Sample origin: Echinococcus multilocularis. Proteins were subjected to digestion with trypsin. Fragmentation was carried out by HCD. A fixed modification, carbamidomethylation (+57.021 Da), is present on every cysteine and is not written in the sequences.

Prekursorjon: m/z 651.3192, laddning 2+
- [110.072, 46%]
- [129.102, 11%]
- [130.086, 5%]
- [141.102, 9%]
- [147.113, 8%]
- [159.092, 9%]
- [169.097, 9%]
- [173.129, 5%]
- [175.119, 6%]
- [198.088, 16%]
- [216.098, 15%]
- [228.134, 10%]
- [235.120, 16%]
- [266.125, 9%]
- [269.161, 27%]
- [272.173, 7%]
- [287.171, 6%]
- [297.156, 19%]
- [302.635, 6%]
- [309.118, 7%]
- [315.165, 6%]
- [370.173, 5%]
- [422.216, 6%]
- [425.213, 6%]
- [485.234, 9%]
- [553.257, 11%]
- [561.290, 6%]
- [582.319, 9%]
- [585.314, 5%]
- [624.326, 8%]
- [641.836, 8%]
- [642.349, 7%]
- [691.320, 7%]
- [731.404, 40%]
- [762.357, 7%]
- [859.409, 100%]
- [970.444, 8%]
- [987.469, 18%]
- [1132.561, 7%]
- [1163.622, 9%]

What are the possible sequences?
#1 GGTVQPASSMNPR - 0.99

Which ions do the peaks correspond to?
| m/z | ion |
|---|---|
| 141.102 | int. PA-CO |
| 169.097 | int. PA |
| 175.119 | y1+ |
| 198.088 | b3-H2O+ |
| 216.098 | b3+ |
| 228.134 | int. VQ |
| 272.173 | y2+ |
| 287.171 | a4+ |
| 297.156 | b4-H2O+ |
| 315.165 | b4+ |
| 425.213 | b5-H2O+ |
| 485.234 | y9-H2O++ |
| 691.320 | y6+ |
| 762.357 | y7+ |
| 859.409 | y8+ |
| 970.444 | y9-NH3+ |
| 987.469 | y9+ |